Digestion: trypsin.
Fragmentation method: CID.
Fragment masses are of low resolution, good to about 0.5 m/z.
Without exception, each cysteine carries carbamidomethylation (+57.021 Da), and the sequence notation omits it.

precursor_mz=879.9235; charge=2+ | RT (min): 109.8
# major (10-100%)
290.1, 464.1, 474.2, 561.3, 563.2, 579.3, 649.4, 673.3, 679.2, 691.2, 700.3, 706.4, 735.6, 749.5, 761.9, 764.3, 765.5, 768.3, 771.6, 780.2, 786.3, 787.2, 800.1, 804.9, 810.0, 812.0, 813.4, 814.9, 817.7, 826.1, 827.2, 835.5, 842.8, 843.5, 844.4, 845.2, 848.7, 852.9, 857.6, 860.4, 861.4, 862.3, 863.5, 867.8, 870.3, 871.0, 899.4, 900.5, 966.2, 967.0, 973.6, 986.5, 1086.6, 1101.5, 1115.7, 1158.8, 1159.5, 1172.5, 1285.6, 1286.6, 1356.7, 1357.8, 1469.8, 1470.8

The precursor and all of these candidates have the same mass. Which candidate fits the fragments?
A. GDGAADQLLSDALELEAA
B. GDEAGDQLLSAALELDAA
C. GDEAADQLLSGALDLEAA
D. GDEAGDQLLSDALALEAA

D; GDEAGDQLLSDALALEAA.

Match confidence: secure
Explained peaks: 290.1 y3; 474.2 y5; 673.3 b7; 768.3 b8-H2O; 786.3 b8; 860.4 y9; 871.0 prec-H2O++; 899.4 b9; 900.5 b9 13C; 973.6 y10; 986.5 b10; 1086.6 y11; 1101.5 b11; 1172.5 b12; 1285.6 b13; 1286.6 b13 13C; 1356.7 b14; 1357.8 b14 13C; 1469.8 b15; 1470.8 b15 13C